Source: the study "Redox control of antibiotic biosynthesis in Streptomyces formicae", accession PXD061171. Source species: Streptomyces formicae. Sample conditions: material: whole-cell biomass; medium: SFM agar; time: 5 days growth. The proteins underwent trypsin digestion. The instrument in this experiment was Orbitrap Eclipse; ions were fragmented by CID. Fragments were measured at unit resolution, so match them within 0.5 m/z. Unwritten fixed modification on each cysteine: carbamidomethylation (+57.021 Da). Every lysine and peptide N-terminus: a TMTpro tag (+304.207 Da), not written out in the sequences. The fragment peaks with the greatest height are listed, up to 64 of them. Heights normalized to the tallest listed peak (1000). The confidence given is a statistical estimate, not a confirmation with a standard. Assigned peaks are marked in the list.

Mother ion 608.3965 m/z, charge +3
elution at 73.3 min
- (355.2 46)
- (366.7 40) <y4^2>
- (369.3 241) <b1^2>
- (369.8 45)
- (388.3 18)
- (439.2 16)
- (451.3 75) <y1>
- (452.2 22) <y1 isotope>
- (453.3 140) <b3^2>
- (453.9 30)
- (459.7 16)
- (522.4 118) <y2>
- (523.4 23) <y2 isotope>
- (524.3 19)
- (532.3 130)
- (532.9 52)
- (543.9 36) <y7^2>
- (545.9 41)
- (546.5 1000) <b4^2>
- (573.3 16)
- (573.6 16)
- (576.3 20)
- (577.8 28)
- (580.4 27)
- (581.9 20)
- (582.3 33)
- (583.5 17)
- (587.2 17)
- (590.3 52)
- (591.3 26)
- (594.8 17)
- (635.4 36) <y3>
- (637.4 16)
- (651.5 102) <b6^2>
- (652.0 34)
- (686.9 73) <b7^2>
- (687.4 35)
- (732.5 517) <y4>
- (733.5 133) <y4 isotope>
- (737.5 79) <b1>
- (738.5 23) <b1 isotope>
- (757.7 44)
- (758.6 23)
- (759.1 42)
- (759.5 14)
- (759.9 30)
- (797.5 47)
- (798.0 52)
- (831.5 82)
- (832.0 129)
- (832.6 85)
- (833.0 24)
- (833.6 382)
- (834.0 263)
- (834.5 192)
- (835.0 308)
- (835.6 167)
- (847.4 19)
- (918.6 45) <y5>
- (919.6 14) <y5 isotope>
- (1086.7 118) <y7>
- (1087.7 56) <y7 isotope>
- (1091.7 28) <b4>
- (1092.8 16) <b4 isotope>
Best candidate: KPAWPLAK (prob. 0.99)
Bond coverage: 6 of 7 | Source protein: TraB protein (KY5_2571, A0A291Q7A6) | Residues: 363-370 | Neutral mass: 1822.168 Da | Residues the ladder does not order: P2-A3